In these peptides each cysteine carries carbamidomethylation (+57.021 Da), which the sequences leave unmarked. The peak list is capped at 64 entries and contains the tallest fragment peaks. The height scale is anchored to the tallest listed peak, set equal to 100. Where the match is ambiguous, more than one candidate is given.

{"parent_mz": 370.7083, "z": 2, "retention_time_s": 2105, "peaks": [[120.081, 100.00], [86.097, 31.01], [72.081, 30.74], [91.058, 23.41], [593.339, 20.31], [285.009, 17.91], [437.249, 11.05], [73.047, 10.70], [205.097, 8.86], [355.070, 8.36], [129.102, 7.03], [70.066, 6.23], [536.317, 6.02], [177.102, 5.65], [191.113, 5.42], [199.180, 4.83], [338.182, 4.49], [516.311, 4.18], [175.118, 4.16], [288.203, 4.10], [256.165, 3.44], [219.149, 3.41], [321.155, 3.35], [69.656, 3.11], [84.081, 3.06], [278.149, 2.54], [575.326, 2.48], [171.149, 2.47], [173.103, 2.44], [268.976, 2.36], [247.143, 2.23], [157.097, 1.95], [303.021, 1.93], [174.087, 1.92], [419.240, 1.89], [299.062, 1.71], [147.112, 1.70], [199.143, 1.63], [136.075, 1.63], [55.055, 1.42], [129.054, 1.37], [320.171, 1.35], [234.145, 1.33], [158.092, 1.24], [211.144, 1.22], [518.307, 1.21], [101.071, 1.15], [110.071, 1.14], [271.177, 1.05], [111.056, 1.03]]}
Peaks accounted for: 147.112: y1, 536.317: y5, 593.339: y6, 205.097: b2, 129.102: y1-18, 177.102: a2, 84.081: imm(K-17), 120.081: imm(F)
Matches: {"FGFGGKK": "fair"}
Neutral mass: 739.402 Da

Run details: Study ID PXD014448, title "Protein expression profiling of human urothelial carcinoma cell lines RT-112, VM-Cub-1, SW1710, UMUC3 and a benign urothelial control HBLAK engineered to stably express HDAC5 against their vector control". Derived from Homo sapiens. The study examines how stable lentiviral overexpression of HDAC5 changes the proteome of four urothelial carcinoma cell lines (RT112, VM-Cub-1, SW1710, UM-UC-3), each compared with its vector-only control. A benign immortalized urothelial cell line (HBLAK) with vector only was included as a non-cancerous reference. Sample conditions: strain: VM-CUB-1; material: cultured cells; genotype: empty vector control; health: urothelial carcinoma; medium: DMEM GlutaMAX with 10% fetal calf serum. The proteins had been digested by trypsin. The measurements used Q Exactive as the mass spectrometer and HCD for fragmentation.